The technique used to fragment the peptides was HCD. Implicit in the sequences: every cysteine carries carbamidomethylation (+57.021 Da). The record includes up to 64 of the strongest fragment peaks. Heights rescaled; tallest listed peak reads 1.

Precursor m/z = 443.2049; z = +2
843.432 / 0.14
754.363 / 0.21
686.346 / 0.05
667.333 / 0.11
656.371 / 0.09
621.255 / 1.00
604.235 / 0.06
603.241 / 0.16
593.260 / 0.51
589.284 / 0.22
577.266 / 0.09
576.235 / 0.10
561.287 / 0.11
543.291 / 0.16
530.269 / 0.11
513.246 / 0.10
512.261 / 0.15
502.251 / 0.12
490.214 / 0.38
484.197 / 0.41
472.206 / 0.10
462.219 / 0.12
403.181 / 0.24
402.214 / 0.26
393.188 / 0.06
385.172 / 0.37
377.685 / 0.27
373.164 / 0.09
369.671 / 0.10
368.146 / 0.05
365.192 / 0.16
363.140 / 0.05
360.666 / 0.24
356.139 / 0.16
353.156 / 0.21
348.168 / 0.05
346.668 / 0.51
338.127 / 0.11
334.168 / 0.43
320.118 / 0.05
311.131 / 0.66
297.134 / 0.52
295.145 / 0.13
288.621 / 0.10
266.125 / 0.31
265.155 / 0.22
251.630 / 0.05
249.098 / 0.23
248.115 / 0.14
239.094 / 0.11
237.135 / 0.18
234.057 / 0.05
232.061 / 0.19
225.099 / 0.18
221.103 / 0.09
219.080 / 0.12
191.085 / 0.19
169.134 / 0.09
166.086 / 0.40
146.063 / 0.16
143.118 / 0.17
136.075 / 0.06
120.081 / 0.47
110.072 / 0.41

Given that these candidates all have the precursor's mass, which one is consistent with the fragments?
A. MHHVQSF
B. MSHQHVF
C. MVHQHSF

Candidate B, MSHQHVF. Count of matched b and y ions: 4 for A, 14 for B and 4 for C.

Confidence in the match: confident, 99%
Explained peaks:
| m/z | ion |
|---|---|
| 110.072 | Imm-H |
| 120.081 | Imm-F |
| 166.086 | y1 |
| 191.085 | a2 |
| 219.080 | b2 |
| 225.099 | internal SH |
| 237.135 | internal HV |
| 265.155 | y2 |
| 266.125 | internal HQ |
| 311.131 | b5++ |
| 334.168 | y5++ |
| 338.127 | b3-H2O |
| 353.156 | internal SHQ |
| 356.139 | b3 |
| 360.666 | b6++ |
| 365.192 | internal QHV |
| 377.685 | y6++ |
| 402.214 | y3 |
| 403.181 | internal HQH |
| 484.197 | b4 |
| 490.214 | internal SHQH |
| 502.251 | internal HQHV |
| 512.261 | y4-H2O |
| 513.246 | y4-NH3 |
| 530.269 | y4 |
| 593.260 | a5 |
| 603.241 | b5-H2O |
| 604.235 | b5-NH3 |
| 621.255 | b5 |
| 667.333 | y5 |
| 754.363 | y6 |